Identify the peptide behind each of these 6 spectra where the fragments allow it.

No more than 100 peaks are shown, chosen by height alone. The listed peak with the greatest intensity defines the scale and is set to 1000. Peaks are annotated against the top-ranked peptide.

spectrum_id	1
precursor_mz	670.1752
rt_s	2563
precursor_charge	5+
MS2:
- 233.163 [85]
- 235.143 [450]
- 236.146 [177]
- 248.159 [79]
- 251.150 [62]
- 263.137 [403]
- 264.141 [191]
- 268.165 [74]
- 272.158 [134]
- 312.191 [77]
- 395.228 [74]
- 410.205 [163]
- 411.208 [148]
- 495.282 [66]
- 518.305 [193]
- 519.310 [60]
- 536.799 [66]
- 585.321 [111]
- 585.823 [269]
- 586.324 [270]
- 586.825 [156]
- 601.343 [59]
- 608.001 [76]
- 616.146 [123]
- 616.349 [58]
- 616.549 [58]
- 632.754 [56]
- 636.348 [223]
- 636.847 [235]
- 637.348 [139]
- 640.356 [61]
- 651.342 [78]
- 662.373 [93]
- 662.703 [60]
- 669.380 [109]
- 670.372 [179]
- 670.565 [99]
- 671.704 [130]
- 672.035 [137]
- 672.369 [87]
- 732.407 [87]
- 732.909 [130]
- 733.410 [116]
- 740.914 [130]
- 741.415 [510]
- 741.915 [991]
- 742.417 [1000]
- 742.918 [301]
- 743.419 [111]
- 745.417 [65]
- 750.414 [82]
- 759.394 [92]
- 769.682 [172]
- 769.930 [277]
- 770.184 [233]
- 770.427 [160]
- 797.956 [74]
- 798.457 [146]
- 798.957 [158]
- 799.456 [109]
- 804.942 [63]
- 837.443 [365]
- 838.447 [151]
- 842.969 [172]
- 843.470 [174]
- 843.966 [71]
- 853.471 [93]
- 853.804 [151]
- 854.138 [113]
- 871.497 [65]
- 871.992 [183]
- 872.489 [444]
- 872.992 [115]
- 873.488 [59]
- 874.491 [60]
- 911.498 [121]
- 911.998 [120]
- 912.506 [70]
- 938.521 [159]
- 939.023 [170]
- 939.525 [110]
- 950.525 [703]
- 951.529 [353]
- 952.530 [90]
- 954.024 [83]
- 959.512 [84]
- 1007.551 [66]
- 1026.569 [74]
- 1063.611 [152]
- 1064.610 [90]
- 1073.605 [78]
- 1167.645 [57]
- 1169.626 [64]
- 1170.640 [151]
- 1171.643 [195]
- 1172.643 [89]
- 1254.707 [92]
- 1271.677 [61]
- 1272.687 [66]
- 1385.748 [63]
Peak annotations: 248.159 [y2], 268.165 [int. PGL], 272.158 [b3], 395.228 [y3], 518.305 [int. PGLLH], 519.310 [int. PGLLH 13C], 608.001 [y16(3+)], 651.342 [y5], 732.407 [y6-H2O], 750.414 [y6], 837.443 [y7], 838.447 [y7 13C], 842.969 [y15(2+)], 843.470 [y15(2+) 13C], 843.966 [y15(2+) 13C2], 853.471 [y23(3+)], 853.804 [y23(3+) 13C], 854.138 [y23(3+) 13C2], 911.498 [y16(2+)], 911.998 [y16(2+) 13C], 912.506 [y16(2+) 13C2], 950.525 [y8], 951.529 [y8 13C], 952.530 [y8 13C2], 1063.611 [y9], 1064.610 [y9 13C], 1385.748 [y12]
Matches:
1) LGTPGLLHPQTSPLLHSLVGQHILSVQQFTK 99%
Formula: C153H248N42O42; Precursor error: -4.9 ppm; Share of listed intensity explained: 25%; Protein: Multifunctional protein CAD (CAD, P27708); Protein's organism: Homo sapiens

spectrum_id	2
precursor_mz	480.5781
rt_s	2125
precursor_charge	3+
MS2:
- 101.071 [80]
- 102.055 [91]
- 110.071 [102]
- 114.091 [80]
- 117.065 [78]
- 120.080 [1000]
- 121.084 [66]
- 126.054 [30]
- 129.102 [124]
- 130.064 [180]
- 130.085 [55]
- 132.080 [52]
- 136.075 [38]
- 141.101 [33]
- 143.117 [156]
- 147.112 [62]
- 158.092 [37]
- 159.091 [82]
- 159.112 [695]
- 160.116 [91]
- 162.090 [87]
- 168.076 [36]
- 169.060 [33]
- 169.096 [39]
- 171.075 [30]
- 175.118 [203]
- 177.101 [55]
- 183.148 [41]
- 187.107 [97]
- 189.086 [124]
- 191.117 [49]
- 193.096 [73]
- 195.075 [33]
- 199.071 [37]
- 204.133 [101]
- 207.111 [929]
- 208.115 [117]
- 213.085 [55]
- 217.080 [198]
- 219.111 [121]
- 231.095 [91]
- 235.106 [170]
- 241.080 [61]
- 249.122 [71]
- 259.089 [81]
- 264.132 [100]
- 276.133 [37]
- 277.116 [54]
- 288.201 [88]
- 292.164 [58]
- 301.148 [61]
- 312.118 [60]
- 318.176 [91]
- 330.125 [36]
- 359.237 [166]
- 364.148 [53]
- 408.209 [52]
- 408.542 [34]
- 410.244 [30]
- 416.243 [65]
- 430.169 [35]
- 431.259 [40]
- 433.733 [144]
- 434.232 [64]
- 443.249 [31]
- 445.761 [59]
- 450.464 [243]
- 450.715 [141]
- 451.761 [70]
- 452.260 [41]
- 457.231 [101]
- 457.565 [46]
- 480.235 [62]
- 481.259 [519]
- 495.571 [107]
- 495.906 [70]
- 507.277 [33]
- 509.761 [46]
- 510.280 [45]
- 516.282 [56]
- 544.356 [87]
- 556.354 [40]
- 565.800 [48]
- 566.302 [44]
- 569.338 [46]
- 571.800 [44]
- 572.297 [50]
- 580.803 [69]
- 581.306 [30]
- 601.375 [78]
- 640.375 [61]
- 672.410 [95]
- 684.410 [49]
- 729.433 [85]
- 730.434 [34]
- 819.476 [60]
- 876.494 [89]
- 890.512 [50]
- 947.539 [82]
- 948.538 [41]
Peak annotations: 101.071 [imm. Q], 102.055 [imm. E], 120.080 [imm. F], 121.084 [imm. F 13C], 158.092 [y1-NH3], 175.118 [y1], 207.111 [a2], 208.115 [a2 13C], 235.106 [b2], 288.201 [y2], 312.118 [int. EEA-H2O], 330.125 [int. EEA], 359.237 [y3], 364.148 [b3], 876.494 [y6]
Matches:
1) SFEEAFQK[+114.0317]ALR 75%
2) other 25%

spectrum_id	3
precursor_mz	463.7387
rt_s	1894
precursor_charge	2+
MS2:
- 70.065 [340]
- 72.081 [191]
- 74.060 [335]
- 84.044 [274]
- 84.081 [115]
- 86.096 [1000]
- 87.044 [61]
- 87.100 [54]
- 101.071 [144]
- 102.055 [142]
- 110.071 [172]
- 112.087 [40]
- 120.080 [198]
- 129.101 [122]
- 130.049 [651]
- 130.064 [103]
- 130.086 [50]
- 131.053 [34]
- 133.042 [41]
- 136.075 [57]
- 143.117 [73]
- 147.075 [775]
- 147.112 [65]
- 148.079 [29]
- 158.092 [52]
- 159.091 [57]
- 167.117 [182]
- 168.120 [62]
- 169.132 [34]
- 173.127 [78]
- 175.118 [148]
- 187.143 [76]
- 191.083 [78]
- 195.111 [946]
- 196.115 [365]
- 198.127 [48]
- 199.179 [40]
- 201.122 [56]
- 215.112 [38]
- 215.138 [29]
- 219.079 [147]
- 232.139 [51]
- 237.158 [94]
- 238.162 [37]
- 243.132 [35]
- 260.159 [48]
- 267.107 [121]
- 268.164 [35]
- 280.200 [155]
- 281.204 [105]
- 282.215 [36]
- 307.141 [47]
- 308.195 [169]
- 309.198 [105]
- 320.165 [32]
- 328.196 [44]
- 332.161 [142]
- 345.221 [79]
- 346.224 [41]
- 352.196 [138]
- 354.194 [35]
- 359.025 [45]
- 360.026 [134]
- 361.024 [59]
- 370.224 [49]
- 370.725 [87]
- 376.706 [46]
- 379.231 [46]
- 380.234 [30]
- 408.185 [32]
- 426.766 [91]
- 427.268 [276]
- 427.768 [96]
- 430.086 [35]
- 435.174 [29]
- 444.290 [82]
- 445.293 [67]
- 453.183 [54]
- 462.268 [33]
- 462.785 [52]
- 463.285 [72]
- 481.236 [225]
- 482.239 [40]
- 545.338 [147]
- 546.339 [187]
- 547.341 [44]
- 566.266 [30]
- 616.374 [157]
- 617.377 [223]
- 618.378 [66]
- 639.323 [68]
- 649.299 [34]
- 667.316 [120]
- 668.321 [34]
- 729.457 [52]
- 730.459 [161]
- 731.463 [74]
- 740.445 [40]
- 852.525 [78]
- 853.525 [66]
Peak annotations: 74.060 [a1], 84.044 [imm. E-H2O], 86.096 [imm. L/I], 87.100 [imm. L/I 13C], 101.071 [imm. Q], 102.055 [imm. E], 110.071 [imm. H], 130.049 [y1-NH3], 131.053 [y1-NH3 13C], 147.075 [y1], 148.079 [y1 13C], 159.091 [imm. W], 187.143 [a2], 215.138 [b2], 243.132 [y2-NH3], 260.159 [y2], 352.196 [b3], 435.174 [int. HEW-H2O], 453.183 [int. HEW], 481.236 [b4], 482.239 [b4 13C], 566.266 [int. LHEW], 639.323 [a5], 649.299 [b5-H2O], 667.316 [b5], 668.321 [b5 13C]
Matches:
1) TLHEWLQ 90%
Formula: C43H63N11O12; Precursor error: -3.1 ppm; Share of listed intensity explained: 38%; Protein: Multifunctional protein CAD (CAD, P27708); Protein's organism: Homo sapiens

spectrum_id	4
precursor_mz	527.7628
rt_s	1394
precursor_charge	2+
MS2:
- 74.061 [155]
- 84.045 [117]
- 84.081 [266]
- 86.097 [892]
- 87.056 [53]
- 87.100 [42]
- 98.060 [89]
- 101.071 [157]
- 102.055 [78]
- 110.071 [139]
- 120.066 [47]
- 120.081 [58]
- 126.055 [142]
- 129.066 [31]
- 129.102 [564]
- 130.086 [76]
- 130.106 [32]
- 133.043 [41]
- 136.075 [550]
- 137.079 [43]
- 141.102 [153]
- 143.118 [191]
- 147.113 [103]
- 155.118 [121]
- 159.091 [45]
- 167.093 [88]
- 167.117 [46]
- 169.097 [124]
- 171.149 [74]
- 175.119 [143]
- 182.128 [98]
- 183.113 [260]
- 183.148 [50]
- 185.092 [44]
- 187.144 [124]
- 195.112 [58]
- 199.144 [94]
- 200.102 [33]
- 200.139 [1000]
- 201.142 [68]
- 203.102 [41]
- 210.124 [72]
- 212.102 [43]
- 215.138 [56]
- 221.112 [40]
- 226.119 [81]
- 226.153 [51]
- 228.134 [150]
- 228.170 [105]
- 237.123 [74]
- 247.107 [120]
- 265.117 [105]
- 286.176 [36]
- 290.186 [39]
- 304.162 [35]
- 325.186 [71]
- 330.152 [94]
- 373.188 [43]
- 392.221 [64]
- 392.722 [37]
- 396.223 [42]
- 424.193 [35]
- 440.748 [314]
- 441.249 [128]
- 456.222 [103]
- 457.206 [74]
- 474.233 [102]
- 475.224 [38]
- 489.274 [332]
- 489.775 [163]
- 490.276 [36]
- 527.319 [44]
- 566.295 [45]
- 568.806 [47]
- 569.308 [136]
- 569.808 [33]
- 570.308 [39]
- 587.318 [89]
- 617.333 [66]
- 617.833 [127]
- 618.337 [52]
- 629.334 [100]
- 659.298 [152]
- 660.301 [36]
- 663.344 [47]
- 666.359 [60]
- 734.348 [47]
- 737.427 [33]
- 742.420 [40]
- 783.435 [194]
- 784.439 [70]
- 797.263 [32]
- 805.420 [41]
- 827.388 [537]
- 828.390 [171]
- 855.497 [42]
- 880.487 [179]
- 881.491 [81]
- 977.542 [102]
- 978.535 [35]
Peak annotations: 84.045 [imm. E-H2O], 86.097 [imm. L/I], 87.056 [a1], 87.100 [imm. L/I 13C], 102.055 [imm. E], 175.119 [y1], 200.139 [a2], 201.142 [a2 13C], 210.124 [b2-H2O], 228.134 [b2], 304.162 [y2], 325.186 [b3], 330.152 [y5(2+)], 396.223 [b4], 659.298 [y5], 660.301 [y5 13C], 827.388 [y7], 828.390 [y7 13C]
Matches:
1) [+57.0215]-GIPAPEEER 50%
2) other 50%

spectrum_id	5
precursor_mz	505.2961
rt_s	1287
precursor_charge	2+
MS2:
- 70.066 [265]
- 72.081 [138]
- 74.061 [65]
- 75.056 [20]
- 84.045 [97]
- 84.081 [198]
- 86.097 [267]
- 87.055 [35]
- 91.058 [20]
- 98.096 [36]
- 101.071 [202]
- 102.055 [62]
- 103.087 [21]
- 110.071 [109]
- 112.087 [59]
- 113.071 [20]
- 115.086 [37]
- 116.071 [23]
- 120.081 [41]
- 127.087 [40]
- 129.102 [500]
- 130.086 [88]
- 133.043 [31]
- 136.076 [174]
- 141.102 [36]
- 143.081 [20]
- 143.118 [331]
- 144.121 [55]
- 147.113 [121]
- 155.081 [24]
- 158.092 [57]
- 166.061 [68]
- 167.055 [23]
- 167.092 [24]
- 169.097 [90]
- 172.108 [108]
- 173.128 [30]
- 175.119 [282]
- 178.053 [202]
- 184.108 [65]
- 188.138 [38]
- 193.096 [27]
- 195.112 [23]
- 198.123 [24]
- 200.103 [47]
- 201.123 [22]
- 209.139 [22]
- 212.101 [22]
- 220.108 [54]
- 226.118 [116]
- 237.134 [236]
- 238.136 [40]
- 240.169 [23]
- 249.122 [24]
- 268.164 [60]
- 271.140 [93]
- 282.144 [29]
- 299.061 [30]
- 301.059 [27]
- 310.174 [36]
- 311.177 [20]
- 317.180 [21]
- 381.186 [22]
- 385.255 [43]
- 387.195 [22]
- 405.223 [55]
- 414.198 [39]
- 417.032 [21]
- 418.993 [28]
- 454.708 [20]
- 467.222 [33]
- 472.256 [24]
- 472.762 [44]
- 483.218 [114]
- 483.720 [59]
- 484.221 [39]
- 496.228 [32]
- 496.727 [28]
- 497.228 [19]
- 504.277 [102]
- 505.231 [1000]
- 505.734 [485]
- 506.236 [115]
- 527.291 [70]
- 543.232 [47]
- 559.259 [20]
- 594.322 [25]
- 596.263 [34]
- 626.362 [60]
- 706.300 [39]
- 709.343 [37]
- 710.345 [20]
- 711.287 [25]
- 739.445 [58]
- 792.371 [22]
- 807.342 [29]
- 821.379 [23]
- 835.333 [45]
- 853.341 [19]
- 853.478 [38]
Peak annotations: 72.081 [imm. V], 84.081 [imm. K-NH3], 86.097 [imm. L/I], 87.055 [imm. N], 110.071 [imm. H], 129.102 [a1], 130.086 [y1-NH3], 147.113 [y1], 271.140 [b2], 381.186 [int. VSGH], 527.291 [y5], 626.362 [y6], 739.445 [y7]
Matches:
1) [+57.0215]-VNLVSGHVK 65%
2) other 35%

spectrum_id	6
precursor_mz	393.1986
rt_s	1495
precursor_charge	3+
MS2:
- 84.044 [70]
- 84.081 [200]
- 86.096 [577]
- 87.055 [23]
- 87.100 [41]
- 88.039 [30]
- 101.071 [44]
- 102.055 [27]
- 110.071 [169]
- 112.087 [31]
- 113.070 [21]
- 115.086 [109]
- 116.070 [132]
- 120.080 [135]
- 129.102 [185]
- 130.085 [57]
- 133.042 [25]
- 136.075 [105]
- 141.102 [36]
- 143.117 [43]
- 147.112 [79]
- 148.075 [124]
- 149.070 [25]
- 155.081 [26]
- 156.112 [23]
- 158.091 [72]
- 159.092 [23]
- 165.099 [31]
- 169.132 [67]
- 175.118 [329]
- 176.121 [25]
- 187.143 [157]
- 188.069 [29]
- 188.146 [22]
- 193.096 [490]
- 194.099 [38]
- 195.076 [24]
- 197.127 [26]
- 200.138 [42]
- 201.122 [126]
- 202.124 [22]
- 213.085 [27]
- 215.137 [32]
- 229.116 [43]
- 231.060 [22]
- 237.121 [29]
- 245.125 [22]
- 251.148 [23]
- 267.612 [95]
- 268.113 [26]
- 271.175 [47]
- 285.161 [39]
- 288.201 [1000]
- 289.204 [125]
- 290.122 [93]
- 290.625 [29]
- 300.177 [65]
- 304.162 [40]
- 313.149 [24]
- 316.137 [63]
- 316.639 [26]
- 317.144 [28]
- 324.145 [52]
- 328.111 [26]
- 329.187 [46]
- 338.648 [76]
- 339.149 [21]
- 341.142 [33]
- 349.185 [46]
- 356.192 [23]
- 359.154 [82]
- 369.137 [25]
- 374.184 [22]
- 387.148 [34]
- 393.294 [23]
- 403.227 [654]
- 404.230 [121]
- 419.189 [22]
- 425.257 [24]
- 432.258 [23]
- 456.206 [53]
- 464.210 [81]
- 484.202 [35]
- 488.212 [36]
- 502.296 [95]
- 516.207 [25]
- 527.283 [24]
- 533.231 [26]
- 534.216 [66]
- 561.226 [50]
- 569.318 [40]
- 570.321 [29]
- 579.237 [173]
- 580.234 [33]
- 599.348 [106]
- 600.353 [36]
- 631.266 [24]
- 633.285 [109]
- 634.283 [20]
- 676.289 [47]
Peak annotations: 84.081 [imm. K-NH3], 86.096 [imm. L/I], 87.100 [imm. L/I 13C], 88.039 [imm. D], 112.087 [imm. R-NH3], 136.075 [imm. Y], 158.091 [y1-NH3], 169.132 [int. PV-CO], 175.118 [y1], 176.121 [y1 13C], 193.096 [a1], 194.099 [a1 13C], 197.127 [int. PV], 201.122 [int. DL-CO], 202.124 [int. DL-CO 13C], 213.085 [int. DP], 229.116 [int. DL], 231.060 [int. DD], 271.175 [y2-NH3], 288.201 [y2], 289.204 [y2 13C], 290.122 [b4(2+)], 290.625 [b4(2+) 13C], 300.177 [y5(2+)], 328.111 [int. DDP], 338.648 [b5(2+)], 339.149 [b5(2+) 13C], 349.185 [b2], 359.154 [int. KDD], 403.227 [y3], 404.230 [y3 13C], 456.206 [int. KDDP], 464.210 [b3], 502.296 [y4], 561.226 [b4-H2O], 579.237 [b4], 599.348 [y5], 600.353 [y5 13C], 676.289 [b5]
Matches:
1) [+57.0215]-YKDDPVDLR 65%
2) YK[+57.0215]DDPVDLR 10%
3) other 25%
These differ only in where the modification sits.

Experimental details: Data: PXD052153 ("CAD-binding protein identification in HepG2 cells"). The sample material stems from Homo sapiens. Experimental condition: strain: HepG2; material: cell lysate; genotype: stable expression of FLAG-tagged CAD; treatment: pull-down with bait FLAG-CAD; extract: anti-FLAG M2 affinity purification, on-bead tryptic digest. Proteins were proteolysed with trypsin. The mass spectrometer used was Q Exactive, with HCD as the fragmentation method.